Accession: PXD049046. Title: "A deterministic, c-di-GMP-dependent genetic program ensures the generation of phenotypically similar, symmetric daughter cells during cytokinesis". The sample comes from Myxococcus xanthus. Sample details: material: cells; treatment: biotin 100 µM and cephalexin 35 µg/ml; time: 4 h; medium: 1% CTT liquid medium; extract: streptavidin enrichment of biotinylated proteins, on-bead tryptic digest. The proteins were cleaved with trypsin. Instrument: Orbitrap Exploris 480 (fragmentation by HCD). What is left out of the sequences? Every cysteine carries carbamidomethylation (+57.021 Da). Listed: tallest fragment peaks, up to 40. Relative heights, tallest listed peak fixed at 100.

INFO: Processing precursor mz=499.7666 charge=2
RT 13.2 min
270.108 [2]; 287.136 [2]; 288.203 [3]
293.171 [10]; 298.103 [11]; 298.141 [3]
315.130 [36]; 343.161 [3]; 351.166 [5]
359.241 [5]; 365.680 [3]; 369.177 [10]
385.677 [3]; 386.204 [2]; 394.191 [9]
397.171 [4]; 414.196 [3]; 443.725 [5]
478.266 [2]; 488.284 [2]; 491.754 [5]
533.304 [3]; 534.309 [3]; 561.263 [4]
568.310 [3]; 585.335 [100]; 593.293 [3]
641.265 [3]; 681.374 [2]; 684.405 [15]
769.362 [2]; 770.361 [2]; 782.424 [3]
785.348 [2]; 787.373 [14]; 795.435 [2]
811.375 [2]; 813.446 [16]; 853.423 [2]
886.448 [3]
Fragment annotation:
ion	m/z
y2	288.203
y3	359.241
y4	488.284
y5	585.335
y5^2+	293.171
y6	684.405
y7	813.446
b3	315.130
b4	414.196
y5-NH3	568.310
y7-H2O	795.435
b3-NH3	298.103
b4-NH3	397.171
a3	287.136
a4	386.204
internal PEA	298.141
internal NEV	343.161
Best match: ANEVPEAIR, probability 99%
Mass error: -0.6 ppm
Intensity explained: 71%
Protein match: Small ribosomal subunit protein uS5 (rpsE, Q1D758)
Species: Myxococcus xanthus
Neutral mass: 997.519 Da
Stretches of unproven order: A1-N2, I8-R9